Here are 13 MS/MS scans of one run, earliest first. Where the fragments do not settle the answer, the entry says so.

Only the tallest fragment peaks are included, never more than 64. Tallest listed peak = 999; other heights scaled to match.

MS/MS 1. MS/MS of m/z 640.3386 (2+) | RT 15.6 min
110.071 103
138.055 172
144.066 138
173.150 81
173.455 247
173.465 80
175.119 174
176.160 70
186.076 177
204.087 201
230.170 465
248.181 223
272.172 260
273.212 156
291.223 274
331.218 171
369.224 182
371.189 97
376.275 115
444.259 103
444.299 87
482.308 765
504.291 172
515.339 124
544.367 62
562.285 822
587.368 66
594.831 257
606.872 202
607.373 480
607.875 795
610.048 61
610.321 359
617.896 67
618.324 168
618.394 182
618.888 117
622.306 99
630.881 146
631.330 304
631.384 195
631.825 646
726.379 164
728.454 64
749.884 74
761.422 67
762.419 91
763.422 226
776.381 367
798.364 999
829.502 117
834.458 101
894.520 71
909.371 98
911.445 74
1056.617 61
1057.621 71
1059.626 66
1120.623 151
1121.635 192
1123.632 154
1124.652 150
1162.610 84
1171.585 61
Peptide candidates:
1) (tmt)-TAVC(cam)DIPPR, carrying a sodium ion in place of a proton (+21.982 Da) at an undetermined site	90%
Ion assignments:
| m/z | ion |
|---|---|
| 175.119 | y(1) |
| 272.172 | y(2) |
| 369.224 | y(3) |
| 482.308 | y(4) |
| 331.218 | b(1) |
| 798.364 | b(5) |
| 911.445 | b(6) |
| 631.330 | p-H2O(2+) |
| 631.825 | p-NH3(2+) |
| 230.170 | cleaved tag |

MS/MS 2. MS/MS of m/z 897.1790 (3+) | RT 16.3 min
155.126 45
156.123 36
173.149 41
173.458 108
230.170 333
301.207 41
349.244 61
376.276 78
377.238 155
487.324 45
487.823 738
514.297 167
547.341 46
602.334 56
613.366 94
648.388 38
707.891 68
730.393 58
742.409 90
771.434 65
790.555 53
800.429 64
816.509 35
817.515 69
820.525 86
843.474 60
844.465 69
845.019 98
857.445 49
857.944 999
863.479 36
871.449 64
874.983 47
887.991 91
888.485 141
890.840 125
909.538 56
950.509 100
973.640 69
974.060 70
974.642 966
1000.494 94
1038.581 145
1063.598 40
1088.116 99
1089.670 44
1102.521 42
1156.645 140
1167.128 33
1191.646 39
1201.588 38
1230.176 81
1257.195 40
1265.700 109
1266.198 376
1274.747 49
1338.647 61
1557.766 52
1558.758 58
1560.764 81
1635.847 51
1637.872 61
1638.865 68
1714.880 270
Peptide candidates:
1) (tmt)-FHVEEEGK(tmt)GQDPSGK(tmt)K(tmt) at M+1	99%
Ion assignments:
| m/z | ion |
|---|---|
| 376.276 | y(1) |
| 790.555 | y(3) |
| 974.642 | y(5) |
| 487.823 | y(5)(2+) |
| 1089.670 | y(6) |
| 1274.747 | y(8) |
| 816.509 | y(9)(2+) |
| 845.019 | y(10)(2+) |
| 909.538 | y(11)(2+) |
| 974.060 | y(12)(2+) |
| 1038.581 | y(13)(2+) |
| 1088.116 | y(14)(2+) |
| 1156.645 | y(15)(2+) |
| 771.434 | y(15)(3+) |
| 377.238 | b(1) |
| 514.297 | b(2) |
| 613.366 | b(3) |
| 742.409 | b(4) |
| 871.449 | b(5) |
| 1000.494 | b(6) |
| 707.891 | b(8)(2+) |
| 800.429 | b(10)(2+) |
| 1714.880 | b(11) |
| 857.944 | b(11)(2+) |
| 349.244 | a(1) |
| 890.840 | p-H2O(3+) |
| 230.170 | cleaved tag |

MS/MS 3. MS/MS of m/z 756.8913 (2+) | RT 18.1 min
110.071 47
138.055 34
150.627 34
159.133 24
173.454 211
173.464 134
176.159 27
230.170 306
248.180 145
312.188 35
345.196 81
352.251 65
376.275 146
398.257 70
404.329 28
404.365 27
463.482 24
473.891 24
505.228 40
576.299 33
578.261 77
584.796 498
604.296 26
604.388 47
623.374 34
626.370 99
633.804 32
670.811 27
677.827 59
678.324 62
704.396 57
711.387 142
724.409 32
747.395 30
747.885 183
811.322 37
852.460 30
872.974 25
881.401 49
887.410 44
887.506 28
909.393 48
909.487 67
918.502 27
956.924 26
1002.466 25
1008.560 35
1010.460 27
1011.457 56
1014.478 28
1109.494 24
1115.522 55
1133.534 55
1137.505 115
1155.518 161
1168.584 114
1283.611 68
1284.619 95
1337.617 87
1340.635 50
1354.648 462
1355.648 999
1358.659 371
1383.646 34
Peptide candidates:
1) (tmt)-DC(cam)VGPEVEK(tmt) and a sodium ion in place of a proton (+21.982 Da), position not fixed by the fragments	90%
Ion assignments:
| m/z | ion |
|---|---|
| 376.275 | y(1) |
| 626.370 | y(3) |
| 852.460 | y(5) |
| 909.487 | y(6) |
| 1008.560 | y(7) |
| 1168.584 | y(8) |
| 584.796 | y(8)(2+) |
| 345.196 | b(1) |
| 505.228 | b(2) |
| 604.296 | b(3) |
| 887.410 | b(6) |
| 1137.505 | b(8) |
| 576.299 | a(3) |
| 747.885 | p-H2O(2+) |
| 230.170 | cleaved tag |

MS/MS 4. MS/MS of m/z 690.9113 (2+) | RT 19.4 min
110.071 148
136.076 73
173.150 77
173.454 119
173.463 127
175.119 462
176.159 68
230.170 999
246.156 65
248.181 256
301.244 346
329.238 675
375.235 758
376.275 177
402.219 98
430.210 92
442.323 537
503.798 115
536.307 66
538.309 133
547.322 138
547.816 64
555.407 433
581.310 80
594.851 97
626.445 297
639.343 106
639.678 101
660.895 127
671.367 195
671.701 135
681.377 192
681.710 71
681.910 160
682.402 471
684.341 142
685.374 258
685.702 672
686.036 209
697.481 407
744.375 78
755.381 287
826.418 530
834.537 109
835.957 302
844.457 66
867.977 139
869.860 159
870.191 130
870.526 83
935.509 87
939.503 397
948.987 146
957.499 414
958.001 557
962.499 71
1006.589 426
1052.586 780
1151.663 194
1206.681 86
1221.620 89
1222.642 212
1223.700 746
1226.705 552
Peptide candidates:
1) (tmt)-VLIAAHGN(deam)SLR	99%
Ion assignments:
| m/z | ion |
|---|---|
| 175.119 | y(1) |
| 375.235 | y(3) |
| 684.341 | y(6) |
| 755.381 | y(7) |
| 826.418 | y(8) |
| 939.503 | y(9) |
| 1052.586 | y(10) |
| 329.238 | b(1) |
| 442.323 | b(2) |
| 555.407 | b(3) |
| 626.445 | b(4) |
| 697.481 | b(5) |
| 834.537 | b(6) |
| 1006.589 | b(8) |
| 503.798 | b(8)(2+) |
| 538.309 | b(9)-H2O(2+) |
| 594.851 | b(10)-H2O(2+) |
| 301.244 | a(1) |
| 681.910 | p-H2O(2+) |
| 682.402 | p-NH3(2+) |
| 110.071 | Imm-H |
| 230.170 | cleaved tag |

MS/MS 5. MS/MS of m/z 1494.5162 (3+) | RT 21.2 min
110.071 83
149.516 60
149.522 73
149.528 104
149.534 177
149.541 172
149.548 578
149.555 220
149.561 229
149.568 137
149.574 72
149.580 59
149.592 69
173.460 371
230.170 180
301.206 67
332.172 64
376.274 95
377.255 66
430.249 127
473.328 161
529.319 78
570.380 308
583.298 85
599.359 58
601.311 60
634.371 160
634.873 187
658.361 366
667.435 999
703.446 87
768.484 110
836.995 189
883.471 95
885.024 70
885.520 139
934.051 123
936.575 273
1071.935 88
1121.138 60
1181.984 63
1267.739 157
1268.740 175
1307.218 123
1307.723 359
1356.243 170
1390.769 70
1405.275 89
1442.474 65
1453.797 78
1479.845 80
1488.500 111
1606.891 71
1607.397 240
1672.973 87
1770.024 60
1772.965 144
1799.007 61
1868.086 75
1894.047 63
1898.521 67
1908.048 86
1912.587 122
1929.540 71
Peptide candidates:
1) (tmt)-AEVEPQPQPEPTPVREEIK(tmt)PPPPPLPPHPATPPPK(tmt) at M+3	70%
2) (tmt)-AEVEPQPQ(deam)PEPTPVREEIK(tmt)PPPPPLPPHPATPPPK(tmt) at M+2	20%
Ion assignments, assuming the first:
| m/z | ion |
|---|---|
| 376.274 | y(1) |
| 473.328 | y(2) |
| 570.380 | y(3) |
| 667.435 | y(4) |
| 768.484 | y(5) |
| 936.575 | y(7) |
| 1267.739 | y(10) |
| 634.371 | y(10)(2+) |
| 885.024 | y(15)(2+) |
| 301.206 | b(1) |
| 430.249 | b(2) |
| 529.319 | b(3) |
| 658.361 | b(4) |
| 883.471 | b(6) |
| 1307.218 | b(19)(2+) |
| 332.172 | int(PPH) |
| 599.359 | int(PPPPPL) |
| 601.311 | int(PPHPAT) |
| 110.071 | Imm-H |
| 230.170 | cleaved tag |
| 634.873 | y(10)(2+) M+1 |
| 885.520 | y(15)(2+) M+1 |
| 1268.740 | y(10) M+1 |
| 1307.723 | b(19)(2+) M+1 |

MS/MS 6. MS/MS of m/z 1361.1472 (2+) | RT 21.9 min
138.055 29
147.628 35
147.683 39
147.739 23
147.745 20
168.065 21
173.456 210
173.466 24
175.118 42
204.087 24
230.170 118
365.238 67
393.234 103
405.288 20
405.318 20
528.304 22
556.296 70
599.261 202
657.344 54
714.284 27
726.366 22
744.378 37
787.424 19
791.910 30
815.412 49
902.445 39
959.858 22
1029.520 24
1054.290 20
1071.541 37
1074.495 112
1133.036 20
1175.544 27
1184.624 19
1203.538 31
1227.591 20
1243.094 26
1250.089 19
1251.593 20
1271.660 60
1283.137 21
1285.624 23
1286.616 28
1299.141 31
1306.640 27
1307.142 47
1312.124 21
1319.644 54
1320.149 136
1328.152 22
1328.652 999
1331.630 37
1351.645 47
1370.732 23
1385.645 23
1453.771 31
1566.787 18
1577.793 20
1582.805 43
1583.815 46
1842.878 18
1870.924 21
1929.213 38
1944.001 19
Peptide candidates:
1) (tmt)-YYTSASGDEM(ox)VSLK(tmt)DYC(cam)TR at M+1	99%
Ion assignments:
| m/z | ion |
|---|---|
| 175.118 | y(1) |
| 599.261 | y(4) |
| 714.284 | y(5) |
| 1071.541 | y(6) |
| 1184.624 | y(7) |
| 1271.660 | y(8) |
| 1370.732 | y(9) |
| 393.234 | b(1) |
| 556.296 | b(2) |
| 657.344 | b(3) |
| 744.378 | b(4) |
| 815.412 | b(5) |
| 902.445 | b(6) |
| 1074.495 | b(8) |
| 1203.538 | b(9) |
| 1453.771 | y(10)-CH4SO |
| 1582.805 | y(11)-CH4SO |
| 726.366 | b(4)-H2O |
| 1385.645 | b(11)-CH4SO |
| 365.238 | a(1) |
| 528.304 | a(2) |
| 787.424 | a(5) |
| 1175.544 | a(9) |
| 1328.652 | p-CH4SO(2+) |
| 1351.645 | p-H2O(2+) |
| 230.170 | cleaved tag |
| 1583.815 | y(11)-CH4SO M+1 |

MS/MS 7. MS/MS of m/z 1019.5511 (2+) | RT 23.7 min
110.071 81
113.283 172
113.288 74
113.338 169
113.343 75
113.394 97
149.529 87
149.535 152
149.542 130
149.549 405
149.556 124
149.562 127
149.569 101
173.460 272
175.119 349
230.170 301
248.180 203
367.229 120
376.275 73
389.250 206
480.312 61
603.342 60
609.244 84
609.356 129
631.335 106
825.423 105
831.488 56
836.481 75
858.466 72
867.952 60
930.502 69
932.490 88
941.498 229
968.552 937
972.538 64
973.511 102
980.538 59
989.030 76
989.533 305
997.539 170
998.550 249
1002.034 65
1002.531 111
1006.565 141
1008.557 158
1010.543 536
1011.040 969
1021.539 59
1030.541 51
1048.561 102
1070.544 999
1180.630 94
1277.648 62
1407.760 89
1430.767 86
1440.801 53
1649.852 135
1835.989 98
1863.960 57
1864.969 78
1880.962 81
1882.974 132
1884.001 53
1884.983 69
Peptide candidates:
1) (tmt)-HLEINPDHSIIETLR with a sodium ion in place of a proton (+21.982 Da); the site is not settled	90%
Ion assignments:
| m/z | ion |
|---|---|
| 175.119 | y(1) |
| 389.250 | y(3) |
| 831.488 | y(7) |
| 968.552 | y(8) |
| 1180.630 | y(10) |
| 1407.760 | y(12) |
| 367.229 | b(1) |
| 480.312 | b(2) |
| 631.335 | b(3) |
| 858.466 | b(5) |
| 1070.544 | b(7) |
| 1649.852 | b(12) |
| 825.423 | b(12)(2+) |
| 1863.960 | b(14) |
| 932.490 | b(14)(2+) |
| 1277.648 | y(11)-NH3 |
| 603.342 | a(3) |
| 1835.989 | a(14) |
| 1010.543 | p-H2O(2+) |
| 1011.040 | p-NH3(2+) |
| 110.071 | Imm-H |
| 230.170 | cleaved tag |
| 1864.969 | b(14) M+1 |

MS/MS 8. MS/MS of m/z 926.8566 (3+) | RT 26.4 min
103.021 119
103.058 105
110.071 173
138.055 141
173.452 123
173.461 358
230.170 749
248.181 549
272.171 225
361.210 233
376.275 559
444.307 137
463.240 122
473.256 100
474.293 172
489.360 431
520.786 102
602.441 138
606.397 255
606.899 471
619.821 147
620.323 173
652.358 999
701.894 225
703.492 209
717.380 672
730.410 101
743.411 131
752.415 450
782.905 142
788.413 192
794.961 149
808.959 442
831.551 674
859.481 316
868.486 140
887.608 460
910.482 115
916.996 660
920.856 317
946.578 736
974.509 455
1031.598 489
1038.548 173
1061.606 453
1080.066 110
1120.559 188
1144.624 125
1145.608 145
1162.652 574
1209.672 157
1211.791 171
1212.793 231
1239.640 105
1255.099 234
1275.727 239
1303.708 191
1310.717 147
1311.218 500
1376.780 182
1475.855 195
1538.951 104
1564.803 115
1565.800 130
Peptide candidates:
1) (tmt)-MIQDGK(tmt)GDVTITN(deam)DGATILK(tmt)	99%
Ion assignments:
| m/z | ion |
|---|---|
| 376.275 | y(1) |
| 489.360 | y(2) |
| 602.441 | y(3) |
| 703.492 | y(4) |
| 831.551 | y(6) |
| 946.578 | y(7) |
| 1061.606 | y(8) |
| 1162.652 | y(9) |
| 1275.727 | y(10) |
| 1376.780 | y(11) |
| 1475.855 | y(12) |
| 1031.598 | y(16)(2+) |
| 1209.672 | y(19)(2+) |
| 361.210 | b(1) |
| 474.293 | b(2) |
| 717.380 | b(4) |
| 1303.708 | b(8) |
| 652.358 | b(8)(2+) |
| 701.894 | b(9)(2+) |
| 752.415 | b(10)(2+) |
| 808.959 | b(11)(2+) |
| 859.481 | b(12)(2+) |
| 916.996 | b(13)(2+) |
| 974.509 | b(14)(2+) |
| 1038.548 | b(16)(2+) |
| 1145.608 | b(18)(2+) |
| 743.411 | b(10)-H2O(2+) |
| 1080.066 | b(17)-H2O(2+) |
| 920.856 | p-H2O(3+) |
| 230.170 | cleaved tag |

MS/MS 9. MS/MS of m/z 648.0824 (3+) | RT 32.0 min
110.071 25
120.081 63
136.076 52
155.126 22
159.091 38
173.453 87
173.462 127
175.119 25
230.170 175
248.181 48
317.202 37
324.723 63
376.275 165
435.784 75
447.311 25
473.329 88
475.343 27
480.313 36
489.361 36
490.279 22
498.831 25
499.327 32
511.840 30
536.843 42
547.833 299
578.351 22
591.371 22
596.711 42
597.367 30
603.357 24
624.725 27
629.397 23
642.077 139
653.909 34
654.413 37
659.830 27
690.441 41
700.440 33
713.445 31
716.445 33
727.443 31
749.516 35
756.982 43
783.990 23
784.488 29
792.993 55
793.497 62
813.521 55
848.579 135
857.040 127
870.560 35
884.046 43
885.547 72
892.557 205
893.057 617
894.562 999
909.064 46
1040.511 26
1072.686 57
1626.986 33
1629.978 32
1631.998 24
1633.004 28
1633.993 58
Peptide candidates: none found

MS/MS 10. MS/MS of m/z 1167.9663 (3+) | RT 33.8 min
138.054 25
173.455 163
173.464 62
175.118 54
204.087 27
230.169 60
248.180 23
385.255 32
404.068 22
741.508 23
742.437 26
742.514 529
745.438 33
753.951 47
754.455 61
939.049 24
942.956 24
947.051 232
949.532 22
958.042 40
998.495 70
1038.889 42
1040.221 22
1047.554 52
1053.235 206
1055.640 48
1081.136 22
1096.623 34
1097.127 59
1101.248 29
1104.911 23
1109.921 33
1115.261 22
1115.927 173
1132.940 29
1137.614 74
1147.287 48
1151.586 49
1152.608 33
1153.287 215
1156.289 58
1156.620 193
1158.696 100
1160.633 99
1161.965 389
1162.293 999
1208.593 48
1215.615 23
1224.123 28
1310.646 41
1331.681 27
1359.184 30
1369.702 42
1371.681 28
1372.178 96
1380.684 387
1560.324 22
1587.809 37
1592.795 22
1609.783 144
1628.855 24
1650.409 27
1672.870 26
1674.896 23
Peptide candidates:
1) (tmt)-DGNASGTTLLEALDC(cam)ILPPTRPTDK(tmt)PLR plus a sodium ion in place of a proton (+21.982 Da), site not determined	40%
Ion assignments:
| m/z | ion |
|---|---|
| 175.118 | y(1) |
| 385.255 | y(3) |
| 742.514 | y(4) |
| 1055.640 | y(7) |
| 753.951 | y(11)(2+) |
| 947.051 | y(14)(2+) |
| 1096.623 | y(17)(2+) |
| 1053.235 | y(27)(3+) |
| 1310.646 | b(11) |
| 1609.783 | b(14) |
| 1224.123 | b(21)(2+) |
| 1380.684 | b(24)(2+) |
| 745.438 | y(11)-NH3(2+) |
| 1215.615 | b(21)-NH3(2+) |
| 1371.681 | b(24)-H2O(2+) |
| 1372.178 | b(24)-NH3(2+) |
| 1161.965 | p-H2O(3+) |
| 1162.293 | p-NH3(3+) |
| 230.169 | cleaved tag |
| 754.455 | y(11)(2+) M+1 |
| 1097.127 | y(17)(2+) M+1 |

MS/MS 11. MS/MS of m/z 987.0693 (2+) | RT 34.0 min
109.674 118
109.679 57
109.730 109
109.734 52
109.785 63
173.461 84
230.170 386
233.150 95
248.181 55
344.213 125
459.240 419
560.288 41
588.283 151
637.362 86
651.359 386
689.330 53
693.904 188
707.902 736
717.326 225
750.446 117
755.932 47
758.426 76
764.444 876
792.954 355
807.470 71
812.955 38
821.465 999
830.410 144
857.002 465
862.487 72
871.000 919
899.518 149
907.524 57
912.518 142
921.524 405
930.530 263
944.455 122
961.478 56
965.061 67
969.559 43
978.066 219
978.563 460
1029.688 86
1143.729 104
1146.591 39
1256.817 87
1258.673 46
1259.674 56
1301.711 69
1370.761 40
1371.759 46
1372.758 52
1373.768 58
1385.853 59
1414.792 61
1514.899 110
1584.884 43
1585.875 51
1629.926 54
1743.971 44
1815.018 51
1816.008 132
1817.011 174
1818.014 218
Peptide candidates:
1) (tmt)-NDEELNK(tmt)LLGGVTI	99%
Ion assignments:
| m/z | ion |
|---|---|
| 233.150 | y(2) |
| 1029.688 | y(8) |
| 1143.729 | y(9) |
| 1256.817 | y(10) |
| 1385.853 | y(11) |
| 1514.899 | y(12) |
| 1629.926 | y(13) |
| 344.213 | b(1) |
| 459.240 | b(2) |
| 588.283 | b(3) |
| 717.326 | b(4) |
| 830.410 | b(5) |
| 944.455 | b(6) |
| 1301.711 | b(7) |
| 651.359 | b(7)(2+) |
| 1414.792 | b(8) |
| 707.902 | b(8)(2+) |
| 764.444 | b(9)(2+) |
| 792.954 | b(10)(2+) |
| 821.465 | b(11)(2+) |
| 871.000 | b(12)(2+) |
| 921.524 | b(13)(2+) |
| 755.932 | b(9)-NH3(2+) |
| 812.955 | b(11)-NH3(2+) |
| 862.487 | b(12)-NH3(2+) |
| 912.518 | b(13)-H2O(2+) |
| 560.288 | a(3) |
| 689.330 | a(4) |
| 978.066 | p-H2O(2+) |
| 978.563 | p-NH3(2+) |
| 230.170 | cleaved tag |

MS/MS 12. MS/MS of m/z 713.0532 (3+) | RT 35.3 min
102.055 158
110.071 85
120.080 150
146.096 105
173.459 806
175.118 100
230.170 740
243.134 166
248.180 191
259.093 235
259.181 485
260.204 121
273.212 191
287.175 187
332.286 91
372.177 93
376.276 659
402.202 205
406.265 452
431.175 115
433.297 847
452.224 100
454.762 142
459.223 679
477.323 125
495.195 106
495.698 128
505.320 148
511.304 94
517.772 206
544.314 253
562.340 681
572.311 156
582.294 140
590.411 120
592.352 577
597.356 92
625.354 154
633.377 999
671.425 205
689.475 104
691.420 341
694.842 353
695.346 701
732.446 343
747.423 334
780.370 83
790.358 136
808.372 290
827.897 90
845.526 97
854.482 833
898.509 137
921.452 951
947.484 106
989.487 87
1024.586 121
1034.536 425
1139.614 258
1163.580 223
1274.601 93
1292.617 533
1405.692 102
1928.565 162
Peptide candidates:
1) (tmt)-SEW(diox)GSLLEELVAEGK(tmt)	85%
Ion assignments:
| m/z | ion |
|---|---|
| 376.276 | y(1) |
| 433.297 | y(2) |
| 562.340 | y(3) |
| 633.377 | y(4) |
| 732.446 | y(5) |
| 845.526 | y(6) |
| 808.372 | b(5) |
| 921.452 | b(6) |
| 1034.536 | b(7) |
| 1163.580 | b(8) |
| 1292.617 | b(9) |
| 790.358 | b(5)-H2O |
| 1274.601 | b(9)-H2O |
| 780.370 | a(5) |
| 372.177 | int(LEE) |
| 102.055 | Imm-E |
| 230.170 | cleaved tag |

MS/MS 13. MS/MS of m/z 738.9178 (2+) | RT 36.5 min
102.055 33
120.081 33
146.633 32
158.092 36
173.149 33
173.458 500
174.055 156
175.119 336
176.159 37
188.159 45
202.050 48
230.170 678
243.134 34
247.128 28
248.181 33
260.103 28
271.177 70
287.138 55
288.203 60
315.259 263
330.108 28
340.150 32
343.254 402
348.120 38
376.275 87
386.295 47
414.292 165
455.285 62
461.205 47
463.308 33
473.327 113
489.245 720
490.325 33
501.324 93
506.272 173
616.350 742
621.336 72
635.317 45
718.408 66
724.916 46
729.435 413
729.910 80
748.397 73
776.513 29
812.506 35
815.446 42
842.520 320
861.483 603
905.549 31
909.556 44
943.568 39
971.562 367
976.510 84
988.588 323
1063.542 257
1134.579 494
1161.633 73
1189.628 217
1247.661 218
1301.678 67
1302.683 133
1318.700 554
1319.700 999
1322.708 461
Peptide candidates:
1) (tmt)-LASDLLEW(diox)IR	90%
Ion assignments:
| m/z | ion |
|---|---|
| 175.119 | y(1) |
| 288.203 | y(2) |
| 506.272 | y(3) |
| 635.317 | y(4) |
| 748.397 | y(5) |
| 861.483 | y(6) |
| 976.510 | y(7) |
| 1063.542 | y(8) |
| 1134.579 | y(9) |
| 343.254 | b(1) |
| 414.292 | b(2) |
| 501.324 | b(3) |
| 616.350 | b(4) |
| 729.435 | b(5) |
| 842.520 | b(6) |
| 971.562 | b(7) |
| 1189.628 | b(8) |
| 158.092 | y(1)-NH3 |
| 271.177 | y(2)-NH3 |
| 489.245 | y(3)-NH3 |
| 315.259 | a(1) |
| 386.295 | a(2) |
| 473.327 | a(3) |
| 943.568 | a(7) |
| 1161.633 | a(8) |
| 729.910 | p-H2O(2+) |
| 243.134 | int(LE) |
| 330.108 | int(EW(diox)-H2O) |
| 348.120 | int(EW(diox)) |
| 461.205 | int(LEW(diox)) |
| 102.055 | Imm-E |
| 230.170 | cleaved tag |

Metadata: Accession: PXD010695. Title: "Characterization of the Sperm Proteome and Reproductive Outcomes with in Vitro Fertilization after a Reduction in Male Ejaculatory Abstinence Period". Origin (species): Homo sapiens. Cleaved with trypsin. MS2 spectra: HCD, acquired on Orbitrap Fusion.